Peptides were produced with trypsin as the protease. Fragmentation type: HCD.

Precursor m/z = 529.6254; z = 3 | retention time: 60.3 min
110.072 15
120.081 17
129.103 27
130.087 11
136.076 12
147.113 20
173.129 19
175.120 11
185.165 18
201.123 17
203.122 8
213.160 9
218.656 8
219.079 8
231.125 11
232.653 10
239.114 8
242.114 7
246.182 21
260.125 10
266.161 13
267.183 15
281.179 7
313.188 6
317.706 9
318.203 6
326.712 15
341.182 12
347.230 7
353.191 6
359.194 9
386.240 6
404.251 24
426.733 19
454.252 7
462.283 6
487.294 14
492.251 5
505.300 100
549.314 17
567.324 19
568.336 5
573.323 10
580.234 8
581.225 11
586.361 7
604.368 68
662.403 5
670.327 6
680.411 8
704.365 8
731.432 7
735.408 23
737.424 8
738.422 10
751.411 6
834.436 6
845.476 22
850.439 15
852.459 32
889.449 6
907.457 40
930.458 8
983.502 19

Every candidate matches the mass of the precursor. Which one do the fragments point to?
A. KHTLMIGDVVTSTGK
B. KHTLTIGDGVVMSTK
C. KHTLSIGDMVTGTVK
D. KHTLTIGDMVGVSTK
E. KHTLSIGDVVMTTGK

C, KHTLSIGDMVTGTVK.

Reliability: 99%
Annotated peaks:
y1: 147.113
y2: 246.182
y3: 347.230
y4: 404.251
y5: 505.300
y6: 604.368
y7: 735.408
y8: 850.439
y9: 907.457
b2: 266.161
b5: 567.324
b6: 680.411
b7: 737.424
b8: 852.459
b8++: 426.733
b9: 983.502
b9++: 492.251
y1-H2O: 129.103
y1-NH3: 130.087
y4-H2O: 386.240
y5-H2O: 487.294
y6-H2O: 586.361
y9-H2O: 889.449
b4-H2O: 462.283
b5-H2O: 549.314
b6-H2O: 662.403
LS-CO internal: 173.129
LS internal: 201.123
HT internal: 239.114
TGT-H2O internal: 242.114
TGT internal: 260.125
VTGT internal: 359.194
immonium H: 110.072